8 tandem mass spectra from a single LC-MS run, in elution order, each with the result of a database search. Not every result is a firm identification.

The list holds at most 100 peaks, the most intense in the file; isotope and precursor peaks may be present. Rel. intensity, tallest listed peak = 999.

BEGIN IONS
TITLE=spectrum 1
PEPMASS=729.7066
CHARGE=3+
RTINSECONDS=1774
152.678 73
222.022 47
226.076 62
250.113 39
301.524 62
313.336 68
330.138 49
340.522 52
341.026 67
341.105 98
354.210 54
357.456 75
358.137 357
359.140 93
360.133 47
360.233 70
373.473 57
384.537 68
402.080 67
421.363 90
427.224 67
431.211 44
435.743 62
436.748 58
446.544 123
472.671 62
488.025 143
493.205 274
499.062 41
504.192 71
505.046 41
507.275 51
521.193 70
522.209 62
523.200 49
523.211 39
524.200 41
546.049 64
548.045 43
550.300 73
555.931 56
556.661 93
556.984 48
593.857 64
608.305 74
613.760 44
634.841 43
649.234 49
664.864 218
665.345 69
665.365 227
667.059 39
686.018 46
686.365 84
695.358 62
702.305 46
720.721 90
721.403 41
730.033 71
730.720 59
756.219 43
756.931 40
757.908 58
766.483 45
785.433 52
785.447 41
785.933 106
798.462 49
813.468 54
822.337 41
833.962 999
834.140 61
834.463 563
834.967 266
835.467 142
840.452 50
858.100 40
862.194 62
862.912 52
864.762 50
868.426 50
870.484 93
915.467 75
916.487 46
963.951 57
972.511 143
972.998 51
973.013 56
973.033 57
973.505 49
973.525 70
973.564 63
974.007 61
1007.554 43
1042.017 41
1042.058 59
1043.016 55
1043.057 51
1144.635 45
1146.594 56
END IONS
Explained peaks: 360.233 y2, 870.484 y7, 435.743 y7²⁺, 1007.554 y8, 664.864 y11²⁺, 721.403 y12²⁺, 756.931 y13²⁺, 785.433 y14²⁺, 833.962 y15²⁺, 972.511 y17²⁺, 358.137 b3, 521.193 b4, 427.224 y7-NH3²⁺, 341.105 b3-NH3, 330.138 a3, 493.205 a4, 359.140 b3 13C, 665.365 y11²⁺ 13C, 834.463 y15²⁺ 13C, 834.967 y15²⁺ 13C2, 835.467 y15²⁺ 13C3, 973.013 y17²⁺ 13C
Best candidate: DQNYPGAIAIHHPNVAEK(cam)R
Probability: 0.55
Also possible: DQNYPGAIAIHHPNVAE(cam)KR - 0.15
Same sequence; the site is what is uncertain.

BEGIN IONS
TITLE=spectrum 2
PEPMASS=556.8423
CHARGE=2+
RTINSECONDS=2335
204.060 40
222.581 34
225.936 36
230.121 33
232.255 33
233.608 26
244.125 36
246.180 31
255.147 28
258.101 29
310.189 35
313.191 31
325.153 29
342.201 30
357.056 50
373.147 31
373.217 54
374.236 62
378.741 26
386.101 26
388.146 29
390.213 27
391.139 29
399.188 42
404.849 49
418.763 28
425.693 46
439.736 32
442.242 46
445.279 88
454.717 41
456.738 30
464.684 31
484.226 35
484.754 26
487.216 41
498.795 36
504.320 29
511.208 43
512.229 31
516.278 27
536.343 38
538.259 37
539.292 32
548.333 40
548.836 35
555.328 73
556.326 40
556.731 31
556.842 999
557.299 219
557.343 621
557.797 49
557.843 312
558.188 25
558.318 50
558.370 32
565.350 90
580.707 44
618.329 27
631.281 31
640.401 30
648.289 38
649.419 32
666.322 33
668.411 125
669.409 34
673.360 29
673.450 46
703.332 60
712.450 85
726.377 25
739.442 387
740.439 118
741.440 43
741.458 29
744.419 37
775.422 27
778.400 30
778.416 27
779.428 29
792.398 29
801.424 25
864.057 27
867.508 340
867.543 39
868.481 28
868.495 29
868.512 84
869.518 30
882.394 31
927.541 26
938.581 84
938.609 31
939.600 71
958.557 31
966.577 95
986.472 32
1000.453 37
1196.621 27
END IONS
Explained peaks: 246.180 y2, 445.279 y4, 442.242 b3, 668.411 b5, 739.442 b6, 867.508 b7, 966.577 b8, 310.189 b2-NH3, 938.581 a8, 548.333 p-NH3²⁺, 556.842 p²⁺, 313.191 internal-LAQ, 342.201 internal-DIL, 548.836 p-NH3²⁺ 13C, 557.343 p²⁺ 13C, 557.843 p²⁺ 13C2, 669.409 b5 13C, 740.439 b6 13C, 741.440 b6 13C2
Best candidate: (cam)-IRDILAQVK
Probability: 0.35

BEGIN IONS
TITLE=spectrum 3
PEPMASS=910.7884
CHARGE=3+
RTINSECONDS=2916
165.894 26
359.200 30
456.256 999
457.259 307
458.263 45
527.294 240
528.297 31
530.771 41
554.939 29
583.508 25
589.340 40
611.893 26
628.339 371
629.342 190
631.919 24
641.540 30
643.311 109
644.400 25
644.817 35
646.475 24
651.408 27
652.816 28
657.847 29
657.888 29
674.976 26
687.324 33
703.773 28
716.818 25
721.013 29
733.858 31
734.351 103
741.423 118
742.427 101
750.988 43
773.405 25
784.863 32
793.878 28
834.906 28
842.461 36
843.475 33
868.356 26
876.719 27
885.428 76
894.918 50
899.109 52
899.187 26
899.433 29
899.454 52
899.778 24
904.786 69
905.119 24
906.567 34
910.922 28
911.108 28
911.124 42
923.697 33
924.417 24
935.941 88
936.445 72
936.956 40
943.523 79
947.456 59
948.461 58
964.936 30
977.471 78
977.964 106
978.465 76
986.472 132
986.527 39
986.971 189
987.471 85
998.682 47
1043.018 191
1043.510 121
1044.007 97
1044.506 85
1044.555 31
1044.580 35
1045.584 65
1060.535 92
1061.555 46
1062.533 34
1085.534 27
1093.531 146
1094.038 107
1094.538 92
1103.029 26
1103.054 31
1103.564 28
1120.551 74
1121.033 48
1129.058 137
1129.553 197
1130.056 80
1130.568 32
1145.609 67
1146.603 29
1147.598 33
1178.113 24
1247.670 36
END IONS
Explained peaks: 359.200 y3, 456.256 y4, 527.294 y5, 628.339 y6, 741.423 y7, 842.461 y8, 943.523 y9, 1044.580 y10, 1145.609 y11, 589.340 b5, 947.456 b8, 1060.535 b9, 530.771 b9²⁺, 652.816 b12-NH3²⁺, 733.858 b13-H2O²⁺, 734.351 b13-NH3²⁺, 784.863 b14-NH3²⁺, 834.906 b15-H2O²⁺, 885.428 b16-H2O²⁺, 935.941 b17-H2O²⁺, 986.472 b18-H2O²⁺, 986.971 b18-NH3²⁺, 1043.018 b19-H2O²⁺, 1093.531 b20-H2O²⁺, 1129.058 b21-H2O²⁺, 904.786 p-H2O³⁺, 457.259 y4 13C, 458.263 y4 13C2, 528.297 y5 13C, 629.342 y6 13C, 742.427 y7 13C, 905.119 p-H2O³⁺ 13C, 936.445 b17-H2O²⁺ 13C, 948.461 b8 13C, 987.471 b18-NH3²⁺ 13C, 1094.038 b20-H2O²⁺ 13C, 1094.538 b20-H2O²⁺ 13C2, 1129.553 b21-H2O²⁺ 13C, 1130.056 b21-H2O²⁺ 13C2, 1130.568 b21-H2O²⁺ 13C3, 1146.603 y11 13C, 1147.598 y11 13C2
Best candidate: (cam)-PAHLLQDDISSSYTTTTTITAPPSR
Probability: 0.50
Also possible: PAH(cam)LLQDDISSSYTTTTTITAPPSR - 0.15
Same sequence; the site is what is uncertain.

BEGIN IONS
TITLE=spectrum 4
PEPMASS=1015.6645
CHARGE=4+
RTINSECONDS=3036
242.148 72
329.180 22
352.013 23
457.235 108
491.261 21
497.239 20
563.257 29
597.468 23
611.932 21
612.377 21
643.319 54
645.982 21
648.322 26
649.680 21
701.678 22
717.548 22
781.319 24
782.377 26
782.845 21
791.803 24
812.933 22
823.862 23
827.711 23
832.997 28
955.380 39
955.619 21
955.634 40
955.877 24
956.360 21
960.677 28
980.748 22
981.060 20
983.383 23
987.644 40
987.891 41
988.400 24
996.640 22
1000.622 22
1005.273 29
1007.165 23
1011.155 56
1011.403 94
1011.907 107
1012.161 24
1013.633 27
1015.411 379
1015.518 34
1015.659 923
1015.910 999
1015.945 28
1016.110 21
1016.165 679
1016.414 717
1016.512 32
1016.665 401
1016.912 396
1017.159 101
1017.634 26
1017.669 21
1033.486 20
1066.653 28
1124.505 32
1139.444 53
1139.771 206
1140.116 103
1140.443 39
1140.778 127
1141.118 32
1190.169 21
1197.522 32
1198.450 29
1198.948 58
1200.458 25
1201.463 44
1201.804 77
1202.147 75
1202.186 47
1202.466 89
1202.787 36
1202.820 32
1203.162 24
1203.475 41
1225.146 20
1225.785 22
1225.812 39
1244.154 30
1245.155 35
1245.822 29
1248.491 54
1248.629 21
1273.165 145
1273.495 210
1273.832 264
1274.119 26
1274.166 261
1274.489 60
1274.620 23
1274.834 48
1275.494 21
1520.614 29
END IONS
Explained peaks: 1124.505 y10, 1198.450 y19²⁺, 1139.444 y28³⁺, 1201.463 y29³⁺, 1225.146 y30³⁺, 1244.154 y31³⁺, 1273.165 y32³⁺, 242.148 b2, 329.180 b3, 457.235 b5, 643.319 b6, 1011.403 b25³⁺, 1011.155 p-NH3⁴⁺, 1015.411 p⁴⁺, 1015.659 p⁴⁺ 13C, 1015.910 p⁴⁺ 13C2, 1016.165 p⁴⁺ 13C3, 1139.771 y28³⁺ 13C, 1198.948 y19²⁺ 13C, 1201.804 y29³⁺ 13C, 1202.147 y29³⁺ 13C2, 1273.495 y32³⁺ 13C, 1273.832 y32³⁺ 13C2, 1274.166 y32³⁺ 13C3
Best candidate: LQSGAWGC(cam)C(cam)PFTQAVC(cam)C(cam)EDHIHC(cam)C(cam)PAGFTC(cam)DTQK with an M+1 precursor
Probability: 0.40
Also possible: LQSGAWGC(cam)C(cam)PFTQAVC(cam)C(cam)EDHIHC(cam)C(cam)PAGFTC(cam)DTQ(deam)K - 0.05
Either deamidation, or the instrument picked a heavier isotope.

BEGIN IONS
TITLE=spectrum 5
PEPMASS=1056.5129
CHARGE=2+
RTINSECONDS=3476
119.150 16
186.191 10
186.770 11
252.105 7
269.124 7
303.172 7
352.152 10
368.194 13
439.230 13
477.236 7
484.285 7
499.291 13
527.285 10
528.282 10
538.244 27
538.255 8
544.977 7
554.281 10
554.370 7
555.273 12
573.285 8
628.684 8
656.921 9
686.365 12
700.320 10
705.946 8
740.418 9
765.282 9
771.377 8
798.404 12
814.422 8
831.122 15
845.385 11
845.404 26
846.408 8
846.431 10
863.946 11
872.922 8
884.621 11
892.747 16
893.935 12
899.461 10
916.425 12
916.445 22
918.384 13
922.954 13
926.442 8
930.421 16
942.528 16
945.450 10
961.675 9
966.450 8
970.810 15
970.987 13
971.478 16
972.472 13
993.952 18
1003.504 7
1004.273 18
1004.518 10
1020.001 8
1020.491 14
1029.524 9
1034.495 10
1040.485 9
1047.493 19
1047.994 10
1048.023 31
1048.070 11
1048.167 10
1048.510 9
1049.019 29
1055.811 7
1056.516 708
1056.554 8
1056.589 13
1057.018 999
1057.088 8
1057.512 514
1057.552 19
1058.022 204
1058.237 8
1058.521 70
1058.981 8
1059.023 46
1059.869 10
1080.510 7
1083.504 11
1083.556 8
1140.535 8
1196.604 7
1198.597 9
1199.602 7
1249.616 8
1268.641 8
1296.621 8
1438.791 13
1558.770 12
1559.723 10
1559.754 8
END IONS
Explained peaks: 303.172 y2, 845.404 y7, 1083.504 y9, 1196.604 y10, 1558.770 y13, 872.922 y14²⁺, 970.987 y16²⁺, 269.124 b2, 368.194 b3, 554.281 b4, 845.385 b6, 916.425 b7, 1029.524 b8, 771.377 y6-NH3, 700.320 b5-NH3, 1249.616 b10-H2O, 1047.493 p-H2O²⁺, 1048.023 p-NH3²⁺, 1056.516 p²⁺, 846.408 y7 13C, 1047.994 p-H2O²⁺ 13C, 1057.018 p²⁺ 13C, 1057.512 p²⁺ 13C2, 1058.022 p²⁺ 13C3
Best candidate: (cam)-NPVWYQALTHGLNEEQR
Probability: 0.85
Monoisotopic mass: 2111.0185 Da; Backbone bonds with an ion: 9 of 16; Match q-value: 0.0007; Organism: Homo sapiens; Order taken from the database: Y5-Q6, T9-H10, G11-E15, Q16-R17

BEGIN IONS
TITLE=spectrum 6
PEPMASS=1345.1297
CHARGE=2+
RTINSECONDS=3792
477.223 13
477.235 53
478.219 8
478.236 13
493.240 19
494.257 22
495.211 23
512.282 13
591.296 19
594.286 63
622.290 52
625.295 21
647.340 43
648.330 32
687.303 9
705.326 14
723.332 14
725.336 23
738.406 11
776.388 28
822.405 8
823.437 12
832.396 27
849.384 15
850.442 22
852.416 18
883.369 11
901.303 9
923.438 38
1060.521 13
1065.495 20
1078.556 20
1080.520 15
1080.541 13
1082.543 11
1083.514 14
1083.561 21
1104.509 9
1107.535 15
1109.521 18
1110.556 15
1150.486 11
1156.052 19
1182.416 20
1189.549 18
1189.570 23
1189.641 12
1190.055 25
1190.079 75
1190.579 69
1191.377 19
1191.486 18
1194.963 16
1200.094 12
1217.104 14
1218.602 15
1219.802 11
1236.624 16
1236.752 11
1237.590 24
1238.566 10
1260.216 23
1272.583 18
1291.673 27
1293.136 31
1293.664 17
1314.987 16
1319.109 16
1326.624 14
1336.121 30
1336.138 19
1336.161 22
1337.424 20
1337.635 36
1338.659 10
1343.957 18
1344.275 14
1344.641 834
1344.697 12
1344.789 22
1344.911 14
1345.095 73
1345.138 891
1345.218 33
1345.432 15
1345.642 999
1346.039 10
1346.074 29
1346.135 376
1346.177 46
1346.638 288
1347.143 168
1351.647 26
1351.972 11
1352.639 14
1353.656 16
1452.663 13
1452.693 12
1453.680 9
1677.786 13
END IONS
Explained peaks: nothing assigned
Best candidate: none found

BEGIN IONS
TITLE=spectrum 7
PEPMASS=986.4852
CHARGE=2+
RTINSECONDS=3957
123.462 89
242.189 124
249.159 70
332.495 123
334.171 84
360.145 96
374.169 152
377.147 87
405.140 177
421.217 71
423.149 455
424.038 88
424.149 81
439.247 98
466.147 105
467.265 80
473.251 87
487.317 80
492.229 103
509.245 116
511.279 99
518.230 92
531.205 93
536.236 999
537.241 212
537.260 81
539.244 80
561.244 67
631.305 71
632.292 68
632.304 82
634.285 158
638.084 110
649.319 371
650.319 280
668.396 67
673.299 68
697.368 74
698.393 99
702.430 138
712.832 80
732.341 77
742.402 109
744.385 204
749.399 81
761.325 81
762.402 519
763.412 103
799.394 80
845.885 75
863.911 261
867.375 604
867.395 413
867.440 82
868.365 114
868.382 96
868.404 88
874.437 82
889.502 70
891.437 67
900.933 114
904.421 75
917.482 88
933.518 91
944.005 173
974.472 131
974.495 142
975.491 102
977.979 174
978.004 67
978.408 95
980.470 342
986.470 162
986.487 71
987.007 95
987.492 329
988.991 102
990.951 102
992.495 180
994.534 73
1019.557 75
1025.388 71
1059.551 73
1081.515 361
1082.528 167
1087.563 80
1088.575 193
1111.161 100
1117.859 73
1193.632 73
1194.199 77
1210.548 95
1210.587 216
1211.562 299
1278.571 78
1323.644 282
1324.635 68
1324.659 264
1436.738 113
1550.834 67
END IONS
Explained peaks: 867.375 y7, 980.470 y8, 1081.515 y9, 1210.548 y10, 1323.644 y11, 1436.738 y12, 423.149 b3, 536.236 b4, 649.319 b5, 762.402 b6, 891.437 b7, 992.495 b8, 360.145 y3-NH3, 405.140 b3-H2O, 518.230 b4-H2O, 631.305 b5-H2O, 744.385 b6-H2O, 974.472 b8-H2O, 1087.563 b9-H2O, 977.979 p-NH3²⁺, 986.487 p²⁺, 424.149 b3 13C, 537.241 b4 13C, 650.319 b5 13C, 763.412 b6 13C, 1082.528 y9 13C, 1324.659 y11 13C
Best candidate: (cam)-DSYLILETLPTEYDSR
Probability: 0.15
Also possible: D(cam)SYLILETLPTEYDSR - 0.10
Same sequence; the site is what is uncertain.

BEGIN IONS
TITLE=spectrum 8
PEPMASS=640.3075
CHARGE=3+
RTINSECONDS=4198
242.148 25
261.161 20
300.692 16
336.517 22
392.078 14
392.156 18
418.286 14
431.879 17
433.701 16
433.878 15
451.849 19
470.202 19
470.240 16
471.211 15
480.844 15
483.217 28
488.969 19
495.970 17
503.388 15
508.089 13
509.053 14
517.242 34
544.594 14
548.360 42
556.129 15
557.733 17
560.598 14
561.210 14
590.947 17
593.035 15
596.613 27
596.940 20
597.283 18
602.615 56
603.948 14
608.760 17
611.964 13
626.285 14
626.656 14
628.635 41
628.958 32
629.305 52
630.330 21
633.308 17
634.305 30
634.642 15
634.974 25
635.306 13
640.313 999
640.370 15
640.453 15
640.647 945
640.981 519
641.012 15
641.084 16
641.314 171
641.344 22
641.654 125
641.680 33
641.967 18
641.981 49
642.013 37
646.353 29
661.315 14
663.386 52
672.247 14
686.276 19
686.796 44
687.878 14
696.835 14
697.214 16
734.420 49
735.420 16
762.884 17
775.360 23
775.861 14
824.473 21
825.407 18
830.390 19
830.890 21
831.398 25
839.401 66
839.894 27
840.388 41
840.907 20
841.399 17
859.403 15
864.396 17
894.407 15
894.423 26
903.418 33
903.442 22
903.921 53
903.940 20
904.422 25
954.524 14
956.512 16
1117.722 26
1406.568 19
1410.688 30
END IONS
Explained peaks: 548.360 y4, 663.386 y5, 734.420 y6, 954.524 y8, 696.835 y12²⁺, 839.401 y15²⁺, 903.418 y16²⁺, 242.148 b2, 894.407 b8, 646.353 y5-NH3, 830.390 y15-H2O²⁺, 830.890 y15-NH3²⁺, 894.423 y16-H2O²⁺, 634.305 p-H2O³⁺, 640.313 p³⁺, 634.642 p-H2O³⁺ 13C, 634.974 p-H2O³⁺ 13C2, 635.306 p-H2O³⁺ 13C3, 640.647 p³⁺ 13C, 640.981 p³⁺ 13C2, 641.314 p³⁺ 13C3, 735.420 y6 13C, 831.398 y15-NH3²⁺ 13C, 903.921 y16²⁺ 13C, 904.422 y16²⁺ 13C2
Best candidate: IQEGVESLAGYADIFLR with a calcium ion in place of two protons (+37.947 Da) (unlocalised)
Probability: 0.40

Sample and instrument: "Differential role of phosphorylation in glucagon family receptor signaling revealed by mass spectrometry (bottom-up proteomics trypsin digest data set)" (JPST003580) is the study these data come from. The sample was sourced from Homo sapiens. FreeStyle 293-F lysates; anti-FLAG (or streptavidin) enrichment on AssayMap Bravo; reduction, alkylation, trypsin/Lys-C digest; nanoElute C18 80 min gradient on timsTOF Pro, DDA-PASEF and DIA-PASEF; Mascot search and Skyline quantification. The enzyme used for digestion was trypsin.